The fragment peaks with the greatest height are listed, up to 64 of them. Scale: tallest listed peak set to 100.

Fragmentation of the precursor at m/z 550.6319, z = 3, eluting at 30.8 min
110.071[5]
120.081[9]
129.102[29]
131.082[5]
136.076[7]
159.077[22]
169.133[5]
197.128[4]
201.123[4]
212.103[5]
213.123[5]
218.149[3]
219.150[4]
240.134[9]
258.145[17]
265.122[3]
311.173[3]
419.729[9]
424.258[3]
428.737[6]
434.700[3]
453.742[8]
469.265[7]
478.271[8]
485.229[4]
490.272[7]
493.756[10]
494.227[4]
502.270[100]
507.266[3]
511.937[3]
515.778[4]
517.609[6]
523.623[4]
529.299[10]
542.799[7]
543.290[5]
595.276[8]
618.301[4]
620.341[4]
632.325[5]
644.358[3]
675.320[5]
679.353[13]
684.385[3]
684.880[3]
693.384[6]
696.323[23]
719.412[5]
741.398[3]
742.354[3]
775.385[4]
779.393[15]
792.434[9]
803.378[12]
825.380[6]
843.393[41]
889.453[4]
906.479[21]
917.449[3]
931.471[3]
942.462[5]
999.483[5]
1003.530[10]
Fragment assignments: 803.378 b7; 529.299 prec-CH4SO 3+; 136.076 Y immonium; 693.384 b12 2+; 675.320 b6; 719.412 y6; 201.123 y2-CH4SO; 620.341 y5; 618.301 b5; 515.778 b9 2+; 775.385 a7; 684.880 b12-NH3 2+; 507.266 b9-NH3 2+; 931.471 b8; 684.385 b12-H2O 2+; 265.122 y2; 424.258 y7 2+
Ranking:
* (ac)-AYRGQGQKVQKVM(ox)V, probable, 90%
PTMs: acetylation on the N-terminus and oxidation on M13
Monoisotopic mass: 1648.8719 Da
Backbone bonds with an ion: 6 of 13
Source protein: Small nuclear ribonucleoprotein E (SNRPE, P62304)
Taxon: Homo sapiens
Neutral mass: 1648.874 Da
Residues whose order the peaks leave open: A1-Q5, Q10-V12, M13-V14

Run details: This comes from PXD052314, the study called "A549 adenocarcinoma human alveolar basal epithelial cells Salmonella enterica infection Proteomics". Species in the dataset: Escherichia coli and Homo sapiens. Sample conditions: strain: A549; material: cells. Digestion: none; peptides measured without protease treatment. Mass spectrometer: Orbitrap Exploris 480. Fragmentation method: HCD.